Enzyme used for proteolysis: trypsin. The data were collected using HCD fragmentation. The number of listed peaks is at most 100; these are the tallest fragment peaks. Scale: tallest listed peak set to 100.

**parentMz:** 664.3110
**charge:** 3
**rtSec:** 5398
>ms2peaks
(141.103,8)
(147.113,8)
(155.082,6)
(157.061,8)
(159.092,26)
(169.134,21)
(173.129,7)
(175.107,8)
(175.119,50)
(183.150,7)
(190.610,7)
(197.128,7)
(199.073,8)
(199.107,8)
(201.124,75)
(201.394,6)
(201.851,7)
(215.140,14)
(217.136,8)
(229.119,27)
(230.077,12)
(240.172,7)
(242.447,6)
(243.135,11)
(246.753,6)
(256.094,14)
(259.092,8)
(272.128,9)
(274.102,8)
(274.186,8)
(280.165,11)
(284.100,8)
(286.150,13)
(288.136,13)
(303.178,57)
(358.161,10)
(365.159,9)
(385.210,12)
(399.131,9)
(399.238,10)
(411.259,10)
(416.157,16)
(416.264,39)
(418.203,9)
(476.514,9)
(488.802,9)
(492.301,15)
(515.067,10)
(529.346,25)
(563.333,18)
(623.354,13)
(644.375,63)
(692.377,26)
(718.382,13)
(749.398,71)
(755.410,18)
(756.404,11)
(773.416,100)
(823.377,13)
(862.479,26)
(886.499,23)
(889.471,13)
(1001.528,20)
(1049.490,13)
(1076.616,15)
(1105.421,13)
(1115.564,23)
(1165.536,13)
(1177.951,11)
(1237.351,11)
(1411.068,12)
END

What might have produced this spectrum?
GSEETWWNDIEDIIQR
Certainty: 99%

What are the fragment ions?
y1	175.119
y2	303.178
y3	416.264
y4	529.346
y5	644.375
y6	773.416
y7	886.499
y8	1001.528
y9	1115.564
b3	274.102
b9	1105.421
y2-NH3	286.150
y3-NH3	399.238
y6-H2O	755.410
b3-H2O	256.094
internal-DI-CO	201.124
internal-IE-CO	215.140
internal-DI	229.119
internal-ND	230.077
internal-IE	243.135
internal-EE	259.092
internal-TW	288.136
internal-DIE	358.161
internal-WND	416.157
imm. W	159.092

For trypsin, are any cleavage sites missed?
No, none.